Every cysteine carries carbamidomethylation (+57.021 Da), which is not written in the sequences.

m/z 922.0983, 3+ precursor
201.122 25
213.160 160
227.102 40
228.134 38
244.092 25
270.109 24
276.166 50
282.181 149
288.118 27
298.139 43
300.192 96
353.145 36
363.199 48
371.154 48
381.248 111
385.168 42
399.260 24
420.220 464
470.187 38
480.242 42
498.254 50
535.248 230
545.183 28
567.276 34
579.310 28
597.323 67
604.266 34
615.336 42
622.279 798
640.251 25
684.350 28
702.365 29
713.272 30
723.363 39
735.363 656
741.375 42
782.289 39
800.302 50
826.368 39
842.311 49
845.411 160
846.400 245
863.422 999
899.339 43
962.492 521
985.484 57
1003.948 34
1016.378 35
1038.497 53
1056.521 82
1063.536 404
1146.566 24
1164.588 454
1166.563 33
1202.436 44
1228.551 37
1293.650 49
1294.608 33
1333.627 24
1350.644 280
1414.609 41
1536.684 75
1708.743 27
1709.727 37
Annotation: 276.166 = y2 +TR; 363.199 = y3 +S; 420.220 = y4 +G; 535.248 = y5 +D; 622.279 = y6 +S; 735.363 = y7 +L; 863.422 = y8 +Q; 962.492 = y9 +V; 1063.536 = y10 +T; 1164.588 = y11 +T; 1350.644 = y13 +GE; 826.368 = y16^2+ +DGE; 1708.743 = y17 +G; 213.160 = b2 +IV; 300.192 = b3 +S; 399.260 = b4 +V; 615.336 = b6 +SE; 702.365 = b7 +S; 985.484 = b10 +GPE; 1056.521 = b11 +A; 604.266 = y6-H2O; 845.411 = y8-H2O; 846.400 = y8-NH3; 1146.566 = y11-H2O; 1333.627 = y13-NH3; 282.181 = b3-H2O; 381.248 = b4-H2O; 597.323 = b6-H2O; 684.350 = b7-H2O; 741.375 = b8-H2O; 201.122 = internal-TV; 227.102 = internal-PE; 228.134 = internal-VQ; 244.092 = internal-AGD; 270.109 = internal-GET-H2O; 288.118 = internal-GET; 298.139 = internal-PEA; 371.154 = internal-ESGP; 470.187 = internal-PEAGD
Top hit: IVSVSESGPEAGDGEGETTVQLSDGSTR (prob. 0.99)
PTMs: none
Monoisotopic mass: 2763.2683 Da
Explained intensity: 87%
Backbone bonds with an ion: 19 of 27
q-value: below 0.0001
Organism: Sordaria macrospora
Order not fixed by the main ion series: I1-V2, S5-E6, G8-E10, D13-E15, G16-E17, T27-R28

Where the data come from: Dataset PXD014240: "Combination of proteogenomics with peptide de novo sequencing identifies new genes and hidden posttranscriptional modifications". The sample under study is from Sordaria macrospora. Proteolysis was carried out with trypsin.